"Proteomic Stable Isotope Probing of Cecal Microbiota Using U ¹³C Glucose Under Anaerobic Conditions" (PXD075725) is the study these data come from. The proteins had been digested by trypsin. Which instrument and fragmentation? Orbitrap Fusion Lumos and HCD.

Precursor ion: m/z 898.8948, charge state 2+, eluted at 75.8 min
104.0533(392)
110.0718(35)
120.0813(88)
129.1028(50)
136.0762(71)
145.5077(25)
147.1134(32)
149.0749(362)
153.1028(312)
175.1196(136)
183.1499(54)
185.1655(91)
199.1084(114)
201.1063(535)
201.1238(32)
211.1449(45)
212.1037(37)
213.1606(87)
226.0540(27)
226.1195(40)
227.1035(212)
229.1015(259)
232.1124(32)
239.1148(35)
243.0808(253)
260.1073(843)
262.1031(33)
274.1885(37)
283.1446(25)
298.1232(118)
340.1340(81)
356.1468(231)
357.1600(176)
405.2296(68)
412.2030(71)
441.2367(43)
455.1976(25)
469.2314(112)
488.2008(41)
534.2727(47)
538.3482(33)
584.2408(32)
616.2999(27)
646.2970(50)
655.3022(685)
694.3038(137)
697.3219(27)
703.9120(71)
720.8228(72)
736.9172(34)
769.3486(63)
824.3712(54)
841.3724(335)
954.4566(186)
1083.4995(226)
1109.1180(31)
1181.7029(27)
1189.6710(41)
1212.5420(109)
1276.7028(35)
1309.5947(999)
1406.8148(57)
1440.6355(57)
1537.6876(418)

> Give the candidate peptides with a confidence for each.
MQPMPEEIFC[Carbamidomethyl]EMVR (confident)

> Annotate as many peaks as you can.
mz,ion
175.1196,y1
274.1885,y2
405.2296,y3
534.2727,y4
694.3038,y5
841.3724,y6
954.4566,y7
1083.4995,y8
1212.5420,y9
1309.5947,y10
655.3022,y10++
1440.6355,y11
720.8228,y11++
1537.6876,y12
769.3486,y12++
260.1073,b2
357.1600,b3
488.2008,b4
646.2970,y10-H2O++
824.3712,y13-H2O++
243.0808,b2-NH3
340.1340,b3-NH3
232.1124,a2
199.1084,internal PE-CO
201.1063,internal PM-CO
226.1195,internal QP
227.1035,internal PE
229.1015,internal PM
356.1468,internal PEE
455.1976,internal PMPE
469.2314,internal PEEI
584.2408,internal PMPEE
616.2999,internal PEEIF
697.3219,internal PMPEEI
104.0533,Imm-M
120.0813,Imm-F

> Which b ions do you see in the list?
b2, b3 and b4.

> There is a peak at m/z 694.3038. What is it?
For m/z 694.3038, the assignment is y5: the last 5 residues (CEMVR), charge 1+.